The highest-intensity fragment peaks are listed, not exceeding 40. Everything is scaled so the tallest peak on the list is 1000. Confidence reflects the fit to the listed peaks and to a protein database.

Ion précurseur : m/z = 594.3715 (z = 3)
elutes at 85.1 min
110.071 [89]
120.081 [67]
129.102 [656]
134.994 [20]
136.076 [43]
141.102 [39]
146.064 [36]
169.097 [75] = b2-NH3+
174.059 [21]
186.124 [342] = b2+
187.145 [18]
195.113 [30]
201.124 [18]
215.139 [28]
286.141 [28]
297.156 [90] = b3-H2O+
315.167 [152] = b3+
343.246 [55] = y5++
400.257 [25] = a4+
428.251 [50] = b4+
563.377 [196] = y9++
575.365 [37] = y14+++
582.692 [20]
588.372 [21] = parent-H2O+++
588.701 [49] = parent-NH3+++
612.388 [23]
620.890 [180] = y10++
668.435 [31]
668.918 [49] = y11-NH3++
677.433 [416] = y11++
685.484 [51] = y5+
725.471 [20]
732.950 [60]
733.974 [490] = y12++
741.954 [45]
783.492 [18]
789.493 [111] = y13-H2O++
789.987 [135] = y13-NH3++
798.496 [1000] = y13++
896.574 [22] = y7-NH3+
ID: GKEIIDLVLDRIRKL, probability 0.90
Molecular formula: C80H145N23O22; Monoisotopic mass: 1780.0935 Da; Error: -0.4 ppm; Cleavages seen: 7 of 14; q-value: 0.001; Residues whose order the peaks leave open: L7-D10, R11-L15

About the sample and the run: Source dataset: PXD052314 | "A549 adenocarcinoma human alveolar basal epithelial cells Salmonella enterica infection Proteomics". Species in the dataset: Escherichia coli and Homo sapiens. Recorded for this sample: strain: A549; material: cells. Prep note: protease digestion skipped. Measured on Orbitrap Exploris 480 (HCD).